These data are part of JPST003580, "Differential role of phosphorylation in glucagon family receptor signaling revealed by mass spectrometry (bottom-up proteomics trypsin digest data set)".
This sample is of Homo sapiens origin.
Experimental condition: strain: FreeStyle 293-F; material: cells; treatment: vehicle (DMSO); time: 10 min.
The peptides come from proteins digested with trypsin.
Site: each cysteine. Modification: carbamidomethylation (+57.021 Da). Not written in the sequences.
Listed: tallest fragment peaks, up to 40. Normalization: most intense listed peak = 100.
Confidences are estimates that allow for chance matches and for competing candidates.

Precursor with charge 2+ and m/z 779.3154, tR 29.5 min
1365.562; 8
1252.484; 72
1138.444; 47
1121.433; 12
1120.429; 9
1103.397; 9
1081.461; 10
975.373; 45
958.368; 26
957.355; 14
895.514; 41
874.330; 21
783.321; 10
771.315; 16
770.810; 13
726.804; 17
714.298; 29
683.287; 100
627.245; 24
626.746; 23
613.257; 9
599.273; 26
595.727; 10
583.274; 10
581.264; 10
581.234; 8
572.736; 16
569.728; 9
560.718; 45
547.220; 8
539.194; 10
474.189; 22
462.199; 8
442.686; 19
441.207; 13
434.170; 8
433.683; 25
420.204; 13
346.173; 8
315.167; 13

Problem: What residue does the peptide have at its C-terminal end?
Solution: Residue: serine (S).

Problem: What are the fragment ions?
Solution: y4 (420.204) | y5 +Y (583.274) | b4 (441.207) | b6 +SA (599.273) | b7 +D (714.298) | b8 +C (874.330) | b9 +T (975.373) | b10 +Y (1138.444) | b11 +N (1252.484) | b12 +L (1365.562) | b6-H2O (581.264) | b9-H2O (957.355) | b10-H2O (1120.429) | precursor-NH3^2+ (770.810) | PQNSAD internal (613.257) | precursor-NH3^2+ isotope (771.315) | b10-H2O isotope (1121.433)

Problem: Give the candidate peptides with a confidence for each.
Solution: TPQNSADCTYNLSS
Posterior probability: 90%

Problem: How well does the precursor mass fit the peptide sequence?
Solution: Calc. m/z 779.3279, error -16.1 ppm.

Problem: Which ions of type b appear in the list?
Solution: b4, b6, b7, b8, b9, b10, b11 and b12.

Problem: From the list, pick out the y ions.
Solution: y4 and y5.